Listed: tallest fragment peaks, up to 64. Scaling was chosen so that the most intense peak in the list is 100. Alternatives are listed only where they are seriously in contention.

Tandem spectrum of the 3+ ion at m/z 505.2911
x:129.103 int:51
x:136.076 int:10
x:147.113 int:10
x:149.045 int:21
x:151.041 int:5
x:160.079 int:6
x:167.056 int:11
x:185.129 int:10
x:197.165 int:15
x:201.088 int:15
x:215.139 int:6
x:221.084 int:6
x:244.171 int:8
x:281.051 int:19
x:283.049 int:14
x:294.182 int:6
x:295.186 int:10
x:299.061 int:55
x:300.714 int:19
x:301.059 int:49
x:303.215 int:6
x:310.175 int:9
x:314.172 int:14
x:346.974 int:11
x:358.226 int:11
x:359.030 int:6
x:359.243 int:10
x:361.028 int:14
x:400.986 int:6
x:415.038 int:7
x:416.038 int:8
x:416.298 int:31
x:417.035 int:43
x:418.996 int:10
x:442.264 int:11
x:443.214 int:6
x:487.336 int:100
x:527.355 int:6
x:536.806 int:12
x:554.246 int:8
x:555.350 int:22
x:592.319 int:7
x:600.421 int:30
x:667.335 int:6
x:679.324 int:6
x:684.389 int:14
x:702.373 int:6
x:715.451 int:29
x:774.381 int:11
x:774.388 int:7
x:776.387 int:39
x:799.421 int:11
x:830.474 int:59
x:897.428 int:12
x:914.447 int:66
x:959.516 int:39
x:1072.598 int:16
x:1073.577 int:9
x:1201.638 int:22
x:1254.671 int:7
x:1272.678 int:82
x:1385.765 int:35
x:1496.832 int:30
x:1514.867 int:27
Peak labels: 487.336 = y4; 1272.678 = y11; 914.447 = b8; 830.474 = y7; 129.103 = y1-H2O; 959.516 = y8; 1385.765 = y12; 416.298 = y3; 600.421 = y5; 715.451 = y6; 1201.638 = y10; 555.350 = b5; 300.714 = y5²⁺; 1072.598 = y9; 201.088 = int(AE); 684.389 = b6; 314.172 = int(IAE); 536.806 = y9²⁺; 897.428 = b8-NH3; 799.421 = b7; 358.226 = y6²⁺; 442.264 = b4; 185.129 = int(IA); 147.113 = y1; 244.171 = y4²⁺; 1254.671 = y11-H2O; 592.319 = y10-H2O²⁺; 303.215 = y2; 527.355 = a5; 443.214 = int(AELE)
ID: KIAELEDDLALRK (prob. 99%)
Molecular formula: C66H116N18O22
Calculated mass: 1512.8512 Da
Explained intensity: 60%
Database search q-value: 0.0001
Neutral mass: 1512.851 Da
Order not fixed by the main ion series: none

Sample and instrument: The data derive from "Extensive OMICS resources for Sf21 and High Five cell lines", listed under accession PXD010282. The study's record names Spodoptera frugiperda and Trichoplusia ni. The sample: strain: High Five; material: cells; extract: tryptic peptides, high pH reversed-phase prefractionated; method: MaxQuant Andromeda peak list, HCD FTMS. Digestion of the proteins employed trypsin. The peak lists were processed by MaxQuant, which moves fragments of known charge to their 1+ m/z.